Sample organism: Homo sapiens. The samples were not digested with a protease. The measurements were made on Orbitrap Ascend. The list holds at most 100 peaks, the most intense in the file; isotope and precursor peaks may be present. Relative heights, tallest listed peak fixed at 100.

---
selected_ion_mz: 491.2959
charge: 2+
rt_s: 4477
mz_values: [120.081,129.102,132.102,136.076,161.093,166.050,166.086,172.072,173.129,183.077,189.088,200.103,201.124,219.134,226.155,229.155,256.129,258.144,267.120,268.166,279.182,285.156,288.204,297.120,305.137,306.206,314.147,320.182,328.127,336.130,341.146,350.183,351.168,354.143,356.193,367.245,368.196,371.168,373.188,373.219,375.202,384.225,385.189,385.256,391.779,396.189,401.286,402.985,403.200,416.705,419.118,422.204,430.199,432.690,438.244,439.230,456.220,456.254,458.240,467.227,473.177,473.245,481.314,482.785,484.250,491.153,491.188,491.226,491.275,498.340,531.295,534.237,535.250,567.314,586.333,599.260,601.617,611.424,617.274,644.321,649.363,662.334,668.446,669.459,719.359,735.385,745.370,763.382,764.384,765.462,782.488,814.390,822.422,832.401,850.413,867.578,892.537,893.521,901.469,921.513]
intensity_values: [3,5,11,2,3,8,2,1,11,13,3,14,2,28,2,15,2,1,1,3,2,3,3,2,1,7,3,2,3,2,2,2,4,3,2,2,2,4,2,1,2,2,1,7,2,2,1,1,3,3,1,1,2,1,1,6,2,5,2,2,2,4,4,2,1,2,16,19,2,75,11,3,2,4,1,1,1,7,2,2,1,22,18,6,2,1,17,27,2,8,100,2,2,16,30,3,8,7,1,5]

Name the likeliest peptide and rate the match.
AQNGIPLRI - 99%

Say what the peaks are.
132.10 [y1]; 172.07 [int. NG]; 183.08 [b2-NH3]; 200.10 [b2]; 268.17 [int. GIP]; 285.16 [int. NGI]; 288.20 [y2]; 297.12 [b3-NH3]; 314.15 [b3]; 354.14 [b4-NH3]; 367.25 [int. PLR]; 371.17 [b4]; 401.29 [y3]; 456.25 [a5]; 467.23 [b5-NH3]; 481.31 [y4-NH3]; 482.79 [p-NH3^2]; 484.25 [b5]; 498.34 [y4]; 611.42 [y5]; 668.45 [y6]; 765.46 [y7-NH3]; 782.49 [y7]; 893.52 [y8-NH3]
Apparently also in the isolation window: KPASFMTSI, charge 2, m/z 491.26; its peaks: 219.13 [y2]; 226.16 [b2]; 320.18 [y3]; 384.23 [b4]; 531.30 [b5]; 662.33 [b6]; 763.38 [b7]; 850.41 [b8]